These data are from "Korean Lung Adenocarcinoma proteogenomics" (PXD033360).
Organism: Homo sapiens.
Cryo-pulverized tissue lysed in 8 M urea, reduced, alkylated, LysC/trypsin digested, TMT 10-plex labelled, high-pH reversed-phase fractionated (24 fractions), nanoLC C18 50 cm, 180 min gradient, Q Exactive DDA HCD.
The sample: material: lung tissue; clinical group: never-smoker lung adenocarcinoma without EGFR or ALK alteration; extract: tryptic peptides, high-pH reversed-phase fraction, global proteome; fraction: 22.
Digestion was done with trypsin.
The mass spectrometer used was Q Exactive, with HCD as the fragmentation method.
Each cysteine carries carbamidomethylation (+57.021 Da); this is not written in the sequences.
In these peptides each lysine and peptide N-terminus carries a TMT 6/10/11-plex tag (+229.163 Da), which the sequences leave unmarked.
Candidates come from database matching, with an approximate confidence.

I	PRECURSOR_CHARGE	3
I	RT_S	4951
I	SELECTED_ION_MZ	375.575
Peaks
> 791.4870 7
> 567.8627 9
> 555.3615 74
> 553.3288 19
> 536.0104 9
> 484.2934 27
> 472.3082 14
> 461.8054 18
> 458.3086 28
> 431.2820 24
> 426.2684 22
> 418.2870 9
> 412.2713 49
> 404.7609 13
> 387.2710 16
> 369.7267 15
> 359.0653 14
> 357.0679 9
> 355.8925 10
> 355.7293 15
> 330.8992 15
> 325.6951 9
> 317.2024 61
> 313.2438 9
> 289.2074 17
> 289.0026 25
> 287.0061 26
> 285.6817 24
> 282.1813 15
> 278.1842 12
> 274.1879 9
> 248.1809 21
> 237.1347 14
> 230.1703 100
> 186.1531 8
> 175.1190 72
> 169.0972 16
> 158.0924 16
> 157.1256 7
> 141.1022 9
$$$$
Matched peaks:
175.1190 → y1 +R
274.1879 → y2 +V
387.2710 → y3 +L
458.3086 → y4 +A
555.3615 → y5 +P
278.1842 → y5 2+
404.7609 → y7 2+ +PR
317.2024 → b1 +S
285.6817 → b3 2+ +PR
369.7267 → b5 2+ +PA
426.2684 → b6 2+ +L
158.0924 → y1-NH3
791.4870 → y7-NH3
553.3288 → b3-NH3
325.6951 → b4-NH3 2+
289.2074 → a1
141.1022 → int(PA-CO)
169.0972 → int(PA)
282.1813 → int(PAL)
230.1703 → tag ion
Matches:
* SPRPALVR [99%]
Mods: only the fixed ones
Formula: C47[13C]4H90N15[15N]O12
Monoisotopic mass: 1123.7029 Da
Explained intensity: 63%
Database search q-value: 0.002
From protein: Na(+)/H(+) exchange regulatory cofactor NHE-RF1 (NHERF1, O14745)
Location: 280-287
Neutral mass: 1123.703 Da
Peptide ends: one end was not made by the enzyme
Residues the ladder does not order: P2-R3